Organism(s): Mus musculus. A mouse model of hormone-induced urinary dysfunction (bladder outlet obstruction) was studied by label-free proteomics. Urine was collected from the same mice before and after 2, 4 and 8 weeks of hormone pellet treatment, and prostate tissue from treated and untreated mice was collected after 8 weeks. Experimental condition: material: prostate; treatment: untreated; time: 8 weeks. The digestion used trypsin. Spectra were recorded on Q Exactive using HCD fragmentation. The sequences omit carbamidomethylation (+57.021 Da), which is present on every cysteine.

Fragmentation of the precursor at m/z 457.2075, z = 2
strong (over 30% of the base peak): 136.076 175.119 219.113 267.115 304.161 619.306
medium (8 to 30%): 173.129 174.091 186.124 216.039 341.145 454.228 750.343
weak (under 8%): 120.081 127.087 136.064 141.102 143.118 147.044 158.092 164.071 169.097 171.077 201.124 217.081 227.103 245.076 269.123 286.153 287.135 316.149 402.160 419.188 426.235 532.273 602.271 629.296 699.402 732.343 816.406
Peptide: YMSLDER
Confidence: 99%
Other possibilities: none
Modified residues: none; Mass error: -0.7 ppm; Species: Mus musculus; Termini: one end was not made by the enzyme; Residues whose order the peaks leave open: none
Annotation: 136.076 -> Y immonium, 304.161 -> y2, 619.306 -> y5, 175.119 -> y1, 267.115 -> a2, 750.343 -> y6, 173.129 -> SL-CO internal, 287.135 -> y2-NH3, 158.092 -> y1-NH3, 245.076 -> DE internal, 419.188 -> y3, 201.124 -> SL internal, 402.160 -> y3-NH3, 532.273 -> y4, 286.153 -> y2-H2O, 316.149 -> SLD internal, 217.081 -> DE-CO internal